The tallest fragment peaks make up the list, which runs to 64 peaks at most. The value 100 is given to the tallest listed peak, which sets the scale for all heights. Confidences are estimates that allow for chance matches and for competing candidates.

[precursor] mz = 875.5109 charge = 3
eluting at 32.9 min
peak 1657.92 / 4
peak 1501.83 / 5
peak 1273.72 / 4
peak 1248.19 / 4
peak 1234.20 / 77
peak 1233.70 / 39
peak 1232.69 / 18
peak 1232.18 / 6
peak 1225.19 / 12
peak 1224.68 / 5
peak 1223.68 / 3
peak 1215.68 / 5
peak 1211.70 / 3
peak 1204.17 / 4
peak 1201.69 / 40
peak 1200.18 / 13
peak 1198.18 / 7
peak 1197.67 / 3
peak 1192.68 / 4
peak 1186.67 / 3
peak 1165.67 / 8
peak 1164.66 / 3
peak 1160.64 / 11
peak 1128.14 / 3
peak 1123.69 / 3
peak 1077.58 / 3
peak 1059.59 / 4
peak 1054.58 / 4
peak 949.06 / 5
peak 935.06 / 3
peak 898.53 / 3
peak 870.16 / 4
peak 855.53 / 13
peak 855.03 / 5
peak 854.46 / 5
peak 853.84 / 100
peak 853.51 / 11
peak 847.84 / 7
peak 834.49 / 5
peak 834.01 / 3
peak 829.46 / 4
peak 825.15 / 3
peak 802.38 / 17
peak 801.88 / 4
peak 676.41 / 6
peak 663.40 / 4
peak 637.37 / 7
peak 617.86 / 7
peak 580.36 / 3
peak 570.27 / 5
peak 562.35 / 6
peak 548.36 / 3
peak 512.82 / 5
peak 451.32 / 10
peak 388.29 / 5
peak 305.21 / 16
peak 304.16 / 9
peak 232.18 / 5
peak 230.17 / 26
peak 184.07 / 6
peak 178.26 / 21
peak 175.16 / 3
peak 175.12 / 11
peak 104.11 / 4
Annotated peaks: y1+ = 175.12, y2+ = 304.16, cleaved tag = 305.21, b4++ = 512.82, b5++ = 562.35, y4+ = 570.27, b7++ = 676.41, y12++ = 829.46, y6+ = 1059.59, b5+ = 1123.69, y7+ = 1160.64, y8+ = 1273.72, y10+ = 1501.83, y12+ = 1657.92
Sequence: (+304.21)-TK(+304.21)EGVVEITGK(+304.21)HEER (90%)
PTMs: a TMTpro tag on the N-terminus, a TMTpro tag on K2 and a TMTpro tag on K11 | Formula: C96[13C]21H197N25[15N]6O35 | Calculated mass: 2623.5115 Da | Precursor error: -0.2 ppm | Share of listed intensity explained: 14% | From protein: Heat shock protein beta-1 (Hspb1, P14602) | Protein's organism: Mus musculus | Neutral mass: 2623.511 Da | Order not shown by the fragments: T1-E3, V6-E7, G10-K11, H12-E13

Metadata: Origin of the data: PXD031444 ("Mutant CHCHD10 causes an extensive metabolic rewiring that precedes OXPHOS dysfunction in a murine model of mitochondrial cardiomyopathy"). organism=Mus musculus. Sample conditions: material: heart. Enzyme used for proteolysis: trypsin. Instrument = Orbitrap Fusion Lumos; fragmentation = HCD.